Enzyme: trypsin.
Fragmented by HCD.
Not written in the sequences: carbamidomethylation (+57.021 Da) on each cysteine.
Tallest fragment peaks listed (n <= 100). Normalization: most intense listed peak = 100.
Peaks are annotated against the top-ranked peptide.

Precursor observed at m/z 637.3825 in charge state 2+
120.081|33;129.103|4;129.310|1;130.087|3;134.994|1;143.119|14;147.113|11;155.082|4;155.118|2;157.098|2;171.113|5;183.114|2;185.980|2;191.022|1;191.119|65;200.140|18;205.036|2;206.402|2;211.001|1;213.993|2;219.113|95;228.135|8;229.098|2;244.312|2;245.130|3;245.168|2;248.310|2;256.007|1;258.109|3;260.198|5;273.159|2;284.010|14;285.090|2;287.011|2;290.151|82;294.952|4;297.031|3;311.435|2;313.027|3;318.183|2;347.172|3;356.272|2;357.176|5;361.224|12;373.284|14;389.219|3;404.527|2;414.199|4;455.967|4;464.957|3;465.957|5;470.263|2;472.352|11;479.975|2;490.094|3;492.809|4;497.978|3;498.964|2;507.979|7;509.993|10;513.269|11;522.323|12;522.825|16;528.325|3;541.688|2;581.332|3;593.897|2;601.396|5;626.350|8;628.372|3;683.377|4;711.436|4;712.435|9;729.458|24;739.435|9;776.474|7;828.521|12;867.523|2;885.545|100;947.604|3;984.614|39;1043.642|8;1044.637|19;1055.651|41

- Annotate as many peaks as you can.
  y1 +K = 147.113; y2 +L = 260.198; y3 +L = 373.284; y4 +V = 472.352; y5 +Q[Deamidated] = 601.396; y6 +Q = 729.458; y7 +V = 828.521; y8 +G = 885.545; y9 +V = 984.614; y9++ = 492.809; y10 +A = 1055.651; y10++ = 528.325; b2 +AF = 219.113; b3 +A = 290.151; b4 +V = 389.219; y1-H2O = 129.103; y1-NH3 = 130.087; a2 = 191.119; a4 = 361.224; p-H2O++ = 628.372; int AV-CO = 143.119; int VG = 157.098; int AV = 171.113; int VQ-CO = 200.140; int VQ = 228.135; int QQ[Deamidated] = 258.109; int FAV = 318.183; int VQQ[Deamidated] = 357.176; int GVQQ[Deamidated] = 414.199; int QQ[Deamidated]VL = 470.263; imm F = 120.081

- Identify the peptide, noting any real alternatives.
  AFAVGVQQ[Deamidated]VLLK [98%]

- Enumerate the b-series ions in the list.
  b2, b3 and b4.

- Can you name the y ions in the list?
  y1, y2, y3, y4, y5, y6, y7, y8, y9 and y10.

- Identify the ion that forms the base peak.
  You are looking at y8 at m/z 885.545, which corresponds to the last 8 residues (GVQQVLLK), charge 1+.